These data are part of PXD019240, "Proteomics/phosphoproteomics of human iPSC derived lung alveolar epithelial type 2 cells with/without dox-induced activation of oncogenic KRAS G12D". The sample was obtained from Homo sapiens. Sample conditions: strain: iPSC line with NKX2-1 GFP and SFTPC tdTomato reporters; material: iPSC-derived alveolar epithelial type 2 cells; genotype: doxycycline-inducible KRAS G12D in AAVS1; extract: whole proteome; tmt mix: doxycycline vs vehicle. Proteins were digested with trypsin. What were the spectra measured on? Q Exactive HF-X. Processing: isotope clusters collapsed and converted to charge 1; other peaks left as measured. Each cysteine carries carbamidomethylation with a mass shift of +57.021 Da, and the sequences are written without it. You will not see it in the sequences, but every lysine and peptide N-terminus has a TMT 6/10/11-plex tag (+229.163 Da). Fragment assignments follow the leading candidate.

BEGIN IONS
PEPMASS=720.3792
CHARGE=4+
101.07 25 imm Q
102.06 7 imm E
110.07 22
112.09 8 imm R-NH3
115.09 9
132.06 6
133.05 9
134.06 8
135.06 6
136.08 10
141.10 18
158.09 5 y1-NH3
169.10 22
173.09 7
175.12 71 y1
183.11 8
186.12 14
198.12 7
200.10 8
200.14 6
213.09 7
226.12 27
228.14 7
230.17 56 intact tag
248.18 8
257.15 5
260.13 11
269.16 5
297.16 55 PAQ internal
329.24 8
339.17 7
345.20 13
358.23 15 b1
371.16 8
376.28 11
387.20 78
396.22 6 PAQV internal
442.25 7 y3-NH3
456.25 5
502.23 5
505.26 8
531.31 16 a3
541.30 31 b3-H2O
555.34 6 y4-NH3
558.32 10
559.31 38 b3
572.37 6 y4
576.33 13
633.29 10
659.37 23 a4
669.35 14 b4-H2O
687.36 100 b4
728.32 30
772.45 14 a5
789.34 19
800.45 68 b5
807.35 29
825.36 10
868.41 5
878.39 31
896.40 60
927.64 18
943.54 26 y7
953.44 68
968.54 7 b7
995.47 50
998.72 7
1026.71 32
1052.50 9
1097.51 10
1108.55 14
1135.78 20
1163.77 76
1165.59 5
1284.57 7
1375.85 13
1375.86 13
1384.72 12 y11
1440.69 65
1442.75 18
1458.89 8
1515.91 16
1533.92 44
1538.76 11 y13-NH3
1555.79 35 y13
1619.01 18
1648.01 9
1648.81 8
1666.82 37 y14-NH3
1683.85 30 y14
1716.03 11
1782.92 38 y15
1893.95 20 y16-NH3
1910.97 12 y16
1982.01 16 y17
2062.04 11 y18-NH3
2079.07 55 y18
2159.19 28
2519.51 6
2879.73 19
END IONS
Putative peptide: QNSQLPAQVQNGPSQEELEIQRR
Probability: 0.99
Modifications: only the fixed ones
Chemical formula: C117[13C]4H201N38[15N]O42
Monoisotopic mass: 2877.4896 Da
Mass error: -0.7 ppm
Backbone bonds with an ion: 13 of 22
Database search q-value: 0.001
Source protein: Protein enabled homolog (ENAH, Q8N8S7)
Measured neutral mass: 2877.488 Da
Order taken from the database: N2-S3, N11-G12, P13-E16, E17-E19, I20-R22